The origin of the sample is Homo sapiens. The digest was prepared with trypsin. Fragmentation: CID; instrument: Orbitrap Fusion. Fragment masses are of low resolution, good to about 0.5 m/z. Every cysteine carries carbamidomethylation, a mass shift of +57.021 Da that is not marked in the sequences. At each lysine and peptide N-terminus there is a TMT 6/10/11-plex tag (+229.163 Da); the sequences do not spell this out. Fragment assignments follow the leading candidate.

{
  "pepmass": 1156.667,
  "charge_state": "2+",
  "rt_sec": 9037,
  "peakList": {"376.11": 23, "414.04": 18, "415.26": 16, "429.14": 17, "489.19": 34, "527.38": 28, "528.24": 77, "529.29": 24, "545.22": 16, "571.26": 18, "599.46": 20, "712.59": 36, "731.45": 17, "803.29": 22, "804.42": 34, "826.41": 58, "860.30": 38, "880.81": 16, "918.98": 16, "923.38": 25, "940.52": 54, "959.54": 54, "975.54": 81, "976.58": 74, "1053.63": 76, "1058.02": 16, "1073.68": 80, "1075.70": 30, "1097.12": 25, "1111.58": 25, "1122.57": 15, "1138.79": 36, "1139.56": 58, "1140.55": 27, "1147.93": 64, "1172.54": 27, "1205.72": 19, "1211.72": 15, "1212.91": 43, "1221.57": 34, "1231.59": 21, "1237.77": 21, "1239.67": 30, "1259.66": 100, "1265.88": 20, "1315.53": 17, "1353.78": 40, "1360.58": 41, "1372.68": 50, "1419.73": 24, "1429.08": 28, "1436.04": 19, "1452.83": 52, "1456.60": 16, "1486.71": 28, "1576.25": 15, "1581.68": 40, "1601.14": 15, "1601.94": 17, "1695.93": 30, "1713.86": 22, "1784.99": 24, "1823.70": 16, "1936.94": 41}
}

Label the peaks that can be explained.
y1 +K = 376.11, y2 +I = 489.19, y4 +NQ = 731.45, y5 +E = 860.30, y6 +V = 959.54, y7 +N = 1073.68, y8 +V = 1172.54, y9 +S = 1259.66, y10 +L = 1372.68, y11 +N = 1486.71, y13 +LN = 1713.86, y14 +A = 1784.99, b2 +AL = 414.04, b3 +N = 528.24, b4 +A = 599.46, b5 +L = 712.59, b6 +N = 826.41, b7 +N = 940.52, b8 +L = 1053.63, b10 +SV = 1239.67, b11 +N = 1353.78, b12 +V = 1452.83, b13 +E = 1581.68, b14 +N = 1695.93, b15 +Q = 1823.70, b16 +I = 1936.94, b7-NH3 = 923.38, b9-H2O = 1122.57, b10-H2O = 1221.57, a4 = 571.26, a10 = 1211.72, parent-H2O++ = 1147.93, b3 isotope = 529.29

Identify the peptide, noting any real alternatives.
ALNALNNLSVNVENQIK (prob. 0.99)

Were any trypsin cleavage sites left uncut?
Zero.

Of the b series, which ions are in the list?
b2, b3, b4, b5, b6, b7, b8, b10, b11, b12, b13, b14, b15 and b16.

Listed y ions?
y1, y2, y4, y5, y6, y7, y8, y9, y10, y11, y13 and y14.

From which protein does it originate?
Armadillo repeat-containing protein 10 (ARMC10, Q8N2F6), residues 158 to 174.